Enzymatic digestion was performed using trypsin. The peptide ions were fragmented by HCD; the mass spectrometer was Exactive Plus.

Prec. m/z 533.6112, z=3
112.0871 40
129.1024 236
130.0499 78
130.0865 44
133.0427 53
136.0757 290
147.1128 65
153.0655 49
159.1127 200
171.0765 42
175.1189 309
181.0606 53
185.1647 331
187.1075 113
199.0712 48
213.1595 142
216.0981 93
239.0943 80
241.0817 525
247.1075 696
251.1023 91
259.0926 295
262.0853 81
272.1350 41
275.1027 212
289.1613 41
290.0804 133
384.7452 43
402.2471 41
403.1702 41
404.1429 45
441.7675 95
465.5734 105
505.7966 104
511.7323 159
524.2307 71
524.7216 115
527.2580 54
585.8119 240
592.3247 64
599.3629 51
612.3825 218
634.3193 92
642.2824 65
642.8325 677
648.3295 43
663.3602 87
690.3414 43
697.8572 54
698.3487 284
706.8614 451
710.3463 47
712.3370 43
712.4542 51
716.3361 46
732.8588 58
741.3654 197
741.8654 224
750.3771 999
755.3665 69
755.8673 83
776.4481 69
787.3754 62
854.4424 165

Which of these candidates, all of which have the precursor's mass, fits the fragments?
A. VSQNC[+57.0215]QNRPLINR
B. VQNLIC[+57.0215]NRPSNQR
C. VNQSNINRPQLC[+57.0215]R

Choice A, VSQNC[+57.0215]QNRPLINR. b and y ions that find a matching peak: 12 for A, 2 for B and 3 for C.

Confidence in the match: confident, 99%
Annotation: 175.1189 [y1 +R], 289.1613 [y2 +N], 402.2471 [y3 +I], 612.3825 [y5 +PL], 384.7452 [y6++ +R], 441.7675 [y7++ +N], 505.7966 [y8++ +Q], 585.8119 [y9++ +C[+57.0215]], 642.8325 [y10++ +N], 706.8614 [y11++ +Q], 750.3771 [y12++ +S], 187.1075 [b2 +VS], 272.1350 [y2-NH3], 634.3193 [y10-NH3++], 698.3487 [y11-NH3++], 741.3654 [y12-H2O++], 741.8654 [y12-NH3++], 159.1127 [a2], 216.0981 [int SQ], 112.0871 [immonium R-NH3], 133.0427 [immonium C(cam)]